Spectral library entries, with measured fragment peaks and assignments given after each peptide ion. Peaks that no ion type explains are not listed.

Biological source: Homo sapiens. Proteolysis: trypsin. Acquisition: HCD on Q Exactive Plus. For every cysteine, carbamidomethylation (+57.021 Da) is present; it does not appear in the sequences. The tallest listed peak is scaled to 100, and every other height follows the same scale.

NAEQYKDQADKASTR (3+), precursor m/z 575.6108
136.075[21.0] (immonium Y)
158.092[100.0] (a2)
175.119[23.7] (y1)
186.087[70.0] (b2)
276.165[7.4] (y2)
281.669[26.6] (y5^2+)
315.129[25.5] (b3)
363.198[19.6] (y3)
429.729[18.3] (y8-18^2+)
430.219[28.7] (y8-17^2+)
434.236[53.4] (y4)
438.729[12.2] (y8^2+)
496.243[27.3] (y9^2+)
535.248[7.1] (int QYKD)
537.596[27.7] (y14^3+)
537.930[35.5] (y14^3+ 13C)
560.291[35.8] (y10^2+)
562.330[23.5] (y5)
641.820[63.5] (y11^2+)
677.354[25.2] (y6)
696.843[44.0] (y12-18^2+)
697.342[50.2] (y12-17^2+)
705.849[23.8] (y12^2+)
706.354[25.6] (y12^2+ 13C)
748.393[22.3] (y7)
761.373[25.3] (y13-18^2+)
761.864[28.6] (y13-17^2+)
770.375[66.1] (y13^2+)
805.889[20.1] (y14^2+)
876.455[8.8] (y8)
991.473[27.7] (y9)
Confidence in the match: confident

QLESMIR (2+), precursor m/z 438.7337
84.045[19.6] (immonium E-18)
86.097[100.0] (immonium L/I)
101.071[9.5] (a1)
102.055[34.0] (immonium E)
104.053[5.6] (immonium M)
112.087[2.2] (immonium R-17)
158.092[2.6] (y1-17)
175.119[38.5] (y1)
189.086[4.6] (int ES-28)
199.070[2.5] (int ES-18)
214.154[14.2] (a2)
217.082[4.6] (int ES)
224.139[12.3] (b2-18)
225.123[13.5] (b2-17)
242.149[2.5] (b2)
271.176[2.2] (y2-17)
288.203[13.8] (y2)
353.181[2.8] (b3-18)
419.243[12.5] (y3)
429.728[46.1] (parent-18^2+)
506.275[33.2] (y4)
617.308[10.8] (y5-18)
635.318[37.0] (y5)
Confidence in the match: confident

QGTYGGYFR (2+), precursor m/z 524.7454
74.060[18.6] (immonium T)
84.045[24.3] (immonium Q-17)
101.071[26.3] (a1)
112.087[3.0] (immonium R-17)
120.081[12.6] (immonium F)
136.075[100.0] (immonium Y)
141.066[5.8] (int GT-18)
158.092[10.9] (a2)
159.076[5.8] (int GT)
168.076[20.6] (b2-18)
169.061[6.8] (b2-17)
175.119[23.5] (y1)
186.087[11.0] (b2)
269.124[10.0] (b3-18)
270.106[6.6] (b3-17)
278.114[4.7] (int YGG)
287.136[4.5] (b3)
305.161[6.7] (y2-17)
322.186[7.4] (y2)
381.683[3.3] (y6^2+)
485.253[5.3] (y3)
515.737[56.1] (parent-18^2+)
542.271[22.1] (y4)
599.293[94.5] (y5)
709.292[2.5] (b7-18)
762.355[33.0] (y6)
863.402[20.3] (y7)
920.416[11.5] (y8)
Confidence in the match: confident

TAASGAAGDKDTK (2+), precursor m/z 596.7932
129.102[7.2] (y1-18)
145.097[62.0] (a2)
147.113[7.0] (y1)
173.092[100.0] (b2)
244.130[35.1] (b3)
248.160[54.4] (y2)
431.716[7.2] (y9^2+)
441.213[6.3] (b6-18)
475.231[22.7] (y10^2+)
491.285[10.6] (y4)
510.750[31.7] (y11^2+)
546.265[11.5] (y12^2+)
587.787[7.6] (parent-18^2+)
663.330[25.1] (y6)
702.298[10.5] (b9)
734.358[26.4] (y7)
862.418[31.0] (y9)
945.409[7.0] (b11)
949.464[43.8] (y10)
Confidence in the match: confident

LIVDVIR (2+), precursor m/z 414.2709
72.081[12.0] (immonium V)
86.097[100.0] (immonium L/I)
175.119[8.2] (y1)
185.165[7.3] (int IV-28)
199.180[57.0] (a2)
213.159[3.7] (int IV)
215.101[1.6] (int VD)
227.175[16.0] (b2)
271.177[2.8] (y2-17)
314.170[2.2] (int VDV)
387.271[11.8] (y3)
502.298[12.0] (y4)
601.366[42.5] (y5)
714.450[4.2] (y6)
Confidence in the match: confident